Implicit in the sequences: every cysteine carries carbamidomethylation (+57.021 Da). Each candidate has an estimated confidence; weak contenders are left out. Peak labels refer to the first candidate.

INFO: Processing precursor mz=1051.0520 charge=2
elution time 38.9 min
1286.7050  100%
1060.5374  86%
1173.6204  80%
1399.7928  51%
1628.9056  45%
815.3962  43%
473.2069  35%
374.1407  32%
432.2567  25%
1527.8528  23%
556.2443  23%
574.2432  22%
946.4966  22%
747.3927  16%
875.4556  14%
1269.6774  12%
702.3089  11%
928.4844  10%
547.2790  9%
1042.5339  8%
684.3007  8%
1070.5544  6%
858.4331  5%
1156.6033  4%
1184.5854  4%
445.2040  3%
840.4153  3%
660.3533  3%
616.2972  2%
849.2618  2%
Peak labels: y4 at 432.2567; y5 +D at 547.2790; y7 +SI at 747.3927; y8 +Q at 875.4556; y9 +A at 946.4966; y10 +N at 1060.5374; y11 +I at 1173.6204; y12 +L at 1286.7050; y13 +L at 1399.7928; y14 +Q at 1527.8528; y15 +T at 1628.9056; b3 +(ac)-AME at 374.1407; b4 +V at 473.2069; b6 +TQ at 702.3089; b7 +L at 815.3962; b8 +L at 928.4844; y8-NH3 at 858.4331; y11-NH3 at 1156.6033; y12-NH3 at 1269.6774; b5-H2O at 556.2443; b6-H2O at 684.3007; precursor-NH3^2+ at 1042.5339
Sequence: (ac)-AMEVTQLLINAQSIDGTVR
How sure: 0.99
Mods: acetylation on the N-terminus
Precursor error: +0.4 ppm
Matched intensity: 94%
Cleavages seen: 12 of 18
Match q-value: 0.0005
Protein: Importin subunit beta-1 (KPNB1, Q9FJD4)

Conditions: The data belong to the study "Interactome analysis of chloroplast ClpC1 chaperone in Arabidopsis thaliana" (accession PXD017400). The sample was obtained from Arabidopsis thaliana. Sample conditions: material: rosette leaf, StrepTactin affinity eluate. For digestion, trypsin was used. Recorded on Q Exactive.